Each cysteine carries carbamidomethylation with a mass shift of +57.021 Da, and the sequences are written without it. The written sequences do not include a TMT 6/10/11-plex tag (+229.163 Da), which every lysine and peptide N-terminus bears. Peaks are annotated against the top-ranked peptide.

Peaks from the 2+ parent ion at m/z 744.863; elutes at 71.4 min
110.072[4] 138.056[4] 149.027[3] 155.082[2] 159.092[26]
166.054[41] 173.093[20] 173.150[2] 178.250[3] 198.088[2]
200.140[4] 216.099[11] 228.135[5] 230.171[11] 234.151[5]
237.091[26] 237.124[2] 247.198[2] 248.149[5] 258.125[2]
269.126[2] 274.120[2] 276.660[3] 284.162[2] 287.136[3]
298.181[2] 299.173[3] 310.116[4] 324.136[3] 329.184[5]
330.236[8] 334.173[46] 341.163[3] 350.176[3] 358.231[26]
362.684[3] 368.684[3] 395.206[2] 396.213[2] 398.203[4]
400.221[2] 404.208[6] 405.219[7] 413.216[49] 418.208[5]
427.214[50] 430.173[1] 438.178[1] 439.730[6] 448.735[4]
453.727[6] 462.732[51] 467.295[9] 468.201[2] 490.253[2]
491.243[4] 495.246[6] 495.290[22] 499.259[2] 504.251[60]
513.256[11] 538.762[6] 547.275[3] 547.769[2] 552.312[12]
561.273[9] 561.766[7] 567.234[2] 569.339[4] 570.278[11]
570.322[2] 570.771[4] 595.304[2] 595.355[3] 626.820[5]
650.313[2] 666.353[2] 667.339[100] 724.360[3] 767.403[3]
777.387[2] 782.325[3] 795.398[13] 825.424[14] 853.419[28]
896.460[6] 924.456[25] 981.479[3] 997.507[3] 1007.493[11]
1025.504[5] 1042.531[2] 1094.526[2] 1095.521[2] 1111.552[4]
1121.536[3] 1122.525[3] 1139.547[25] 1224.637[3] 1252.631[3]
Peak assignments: 166.054 y1, 237.091 y2, 350.176 y3, 358.231 b1, 495.290 b2, 552.312 b3, 667.339 b4, 853.419 b5, 427.214 b5^2+, 924.456 b6, 462.732 b6^2+, 1025.504 b7, 513.256 b7^2+, 1139.547 b8, 570.278 b8^2+, 1252.631 b9, 626.820 b9^2+, 173.093 y2-CH4SO, 400.221 y4-CH4SO, 650.313 b4-NH3, 418.208 b5-H2O^2+, 453.727 b6-H2O^2+, 1007.493 b7-H2O, 504.251 b7-H2O^2+, 1121.536 b8-H2O, 1122.525 b8-NH3, 561.273 b8-H2O^2+, 561.766 b8-NH3^2+, 330.236 a1, 467.295 a2, 825.424 a5, 896.460 a6, 997.507 a7, 1111.552 a8, 1224.637 a9, 198.088 internal TN-H2O, 200.140 internal NL-CO, 216.099 internal TN, 228.135 internal NL, 258.125 internal WA, 269.126 internal ATN-H2O, 287.136 internal ATN, 299.173 internal NLA, 310.116 internal HGD, 329.184 internal TNL, 430.173 internal GDWA, 110.072 immonium H, 159.092 immonium W, 230.171 tag ion
Candidate: QHGDWATNLAM[+15.9949]
Match probability: 99%
Close rivals: none
Elemental formula: C61[13C]4H98N17[15N]O20S; Intensity explained: 73%; Bond coverage: 10 of 10; Organism: Desulfitobacterium hafniense; Peptide ends: one end was not made by the enzyme

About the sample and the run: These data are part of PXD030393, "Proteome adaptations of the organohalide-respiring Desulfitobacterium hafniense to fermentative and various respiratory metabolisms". The material is from Desulfitobacterium hafniense DCB-2. Experimental condition: strain: DCB-2; material: cells; extract: OFF-Gel peptide fraction; fraction: 04. Digested with trypsin. The instrument in this experiment was Orbitrap Fusion Lumos; ions were fragmented by HCD.